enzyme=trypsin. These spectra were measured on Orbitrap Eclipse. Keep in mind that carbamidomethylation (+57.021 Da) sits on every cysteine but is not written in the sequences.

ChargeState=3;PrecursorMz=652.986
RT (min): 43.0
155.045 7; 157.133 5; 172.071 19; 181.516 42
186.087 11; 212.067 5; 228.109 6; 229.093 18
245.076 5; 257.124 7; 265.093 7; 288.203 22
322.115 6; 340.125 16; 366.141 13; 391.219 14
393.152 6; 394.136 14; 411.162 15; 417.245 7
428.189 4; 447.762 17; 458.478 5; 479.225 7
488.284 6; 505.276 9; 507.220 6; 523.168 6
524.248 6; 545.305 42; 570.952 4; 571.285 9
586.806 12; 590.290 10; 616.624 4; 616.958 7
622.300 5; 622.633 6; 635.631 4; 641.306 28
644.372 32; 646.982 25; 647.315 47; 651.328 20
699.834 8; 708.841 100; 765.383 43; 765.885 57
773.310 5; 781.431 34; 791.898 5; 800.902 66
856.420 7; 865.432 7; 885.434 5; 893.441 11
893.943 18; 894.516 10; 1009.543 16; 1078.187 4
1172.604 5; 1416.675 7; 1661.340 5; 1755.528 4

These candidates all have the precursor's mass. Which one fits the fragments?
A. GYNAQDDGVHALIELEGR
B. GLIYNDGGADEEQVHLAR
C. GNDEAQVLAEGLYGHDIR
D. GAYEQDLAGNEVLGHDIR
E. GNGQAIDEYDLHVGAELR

Answer: E

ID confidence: 0.99
Labelled peaks:
mz,ion
155.045,b2-17
172.071,b2
186.087,int(GQ)
212.067,b3-17
229.093,b3
245.076,int(DE)
257.124,int(GQA)
288.203,y2
340.125,b4-17
391.219,y7^2
411.162,b5-17
417.245,y3
428.189,b5
447.762,y8^2
488.284,y4
505.276,y9^2
523.168,int(DEYD)
524.248,b6-17
545.305,y5
586.806,y10^2
644.372,y6
646.982,precursor-18^3
647.315,precursor-17^3
651.328,y11^2
699.834,y12-18^2
708.841,y12^2
765.383,y13^2
765.885,y13^2 isotope
781.431,y7
791.898,y14-18^2
800.902,y14^2
856.420,y15-17^2
893.441,y16^2
893.943,y16^2 isotope
894.516,y8
1009.543,y9
1172.604,y10
1416.675,y12